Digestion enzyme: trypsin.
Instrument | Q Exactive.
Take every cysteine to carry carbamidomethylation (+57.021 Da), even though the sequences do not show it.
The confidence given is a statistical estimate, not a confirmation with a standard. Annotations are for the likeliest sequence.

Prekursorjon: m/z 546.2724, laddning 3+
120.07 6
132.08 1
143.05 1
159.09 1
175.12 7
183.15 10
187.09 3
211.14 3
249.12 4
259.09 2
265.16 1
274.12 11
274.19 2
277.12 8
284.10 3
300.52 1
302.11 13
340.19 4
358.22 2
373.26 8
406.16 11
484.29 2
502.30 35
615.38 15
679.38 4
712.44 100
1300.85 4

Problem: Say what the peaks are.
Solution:
175.12 → y1 +R
274.19 → y2 +V
373.26 → y3 +V
502.30 → y4 +E
615.38 → y5 +I
712.44 → y6 +P
302.11 → b2 +DW
484.29 → y4-H2O
284.10 → b2-H2O
274.12 → a2
183.15 → int(PI-CO)
211.14 → int(PI)
249.12 → int(FE-CO)
259.09 → int(EE)
277.12 → int(FE)
340.19 → int(PIE)
406.16 → int(FEE)
159.09 → imm. W

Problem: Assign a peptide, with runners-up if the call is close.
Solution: DWFEEFAPIEVVR
Reliability: 99%
Alternatives: none

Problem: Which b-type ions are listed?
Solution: b2.

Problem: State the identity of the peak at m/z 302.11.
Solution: The signal at m/z 302.11 is annotated b2: the first 2 residues (DW), charge 1+.

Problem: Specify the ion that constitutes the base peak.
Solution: The signal at m/z 712.44 corresponds to y6, namely the last 6 residues (PIEVVR), charge 1+.

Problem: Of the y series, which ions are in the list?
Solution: y1, y2, y3, y4, y5 and y6.